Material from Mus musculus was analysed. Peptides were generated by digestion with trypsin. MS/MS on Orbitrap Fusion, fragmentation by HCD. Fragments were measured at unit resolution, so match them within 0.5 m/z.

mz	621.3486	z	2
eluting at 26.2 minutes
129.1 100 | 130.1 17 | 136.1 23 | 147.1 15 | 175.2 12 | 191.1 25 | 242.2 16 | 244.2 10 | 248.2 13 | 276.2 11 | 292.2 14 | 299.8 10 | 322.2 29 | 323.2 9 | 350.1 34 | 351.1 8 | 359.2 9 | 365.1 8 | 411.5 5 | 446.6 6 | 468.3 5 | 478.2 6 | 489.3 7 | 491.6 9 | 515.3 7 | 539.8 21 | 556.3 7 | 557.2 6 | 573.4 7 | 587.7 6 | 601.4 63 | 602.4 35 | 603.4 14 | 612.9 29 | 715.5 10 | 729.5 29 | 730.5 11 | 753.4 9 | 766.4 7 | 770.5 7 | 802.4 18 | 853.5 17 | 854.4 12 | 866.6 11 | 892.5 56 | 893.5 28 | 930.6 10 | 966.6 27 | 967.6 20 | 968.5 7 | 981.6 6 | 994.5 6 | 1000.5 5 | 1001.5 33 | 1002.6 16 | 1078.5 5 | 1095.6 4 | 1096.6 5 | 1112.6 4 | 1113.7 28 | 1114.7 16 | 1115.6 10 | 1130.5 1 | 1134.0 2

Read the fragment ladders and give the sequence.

In neutral form, the 2+ precursor at m/z 621.3486 has a mass of 1240.683 Da.

y ladder (C-terminus first), start = water + proton (19.018):
y1 147.1: +128.1 = K/Q
y? 489.3: +342.2 = perhaps R + W (order unknown)
y? 766.4: +277.1 = perhaps N + Y (order unknown)
y? 853.5: +87.1 = S
y? 966.6: +113.1 = L/I
y? 1113.7: +147.1 = F
Intact peptide (MH+) less the final y ion: 128.0 = K/Q

Reading the b ions from the N-terminus, with a proton (1.007) as the start:
b2 276.2: +275.2 = perhaps F + K/Q, or K/Q + M(+15.99) (order unknown)
b? 753.4: +477.2 = residues left unassigned
b? 866.6: +113.2 = L/I
b? 994.5: +127.9 = K/Q
Difference between MH+ less water and the last b ion: 229.2 = perhaps D + N, or K/Q + T (order unknown)

From b 994.5, y 147.1 and the neutral mass: 101.1 = T

So far the sequence reads (K/Q)FLS[277.1]L(K/Q)T(K/Q), with masses in place of the unread parts. L stands for leucine or isoleucine, which have the same mass.

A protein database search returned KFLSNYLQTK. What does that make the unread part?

NY weighs 277.106, for the gap of 277.1.
Its calculated mass is 1240.682 Da, and the precursor gives 1240.683.

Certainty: 99%
Fragment assignments:
- 147.1: y_1+
- 489.3: y_4+
- 766.4: y_6+
- 853.5: y_7+
- 966.6: y_8+
- 1113.7: y_9+
- 276.2: b_2+
- 753.4: b_6+
- 866.6: b_7+
- 994.5: b_8+
- 129.1: y_1-H2O+
- 359.2: y_3-NH3+
- 1096.6: y_9-NH3+
- 573.4: b_5-NH3+
- 1078.5: b_9-NH3+
- 248.2: y_2+ or a_2+
- 136.1: imm. Y
- 854.4: y_7+ isotope
- 967.6: y_8+ isotope
- 1114.7: y_9+ isotope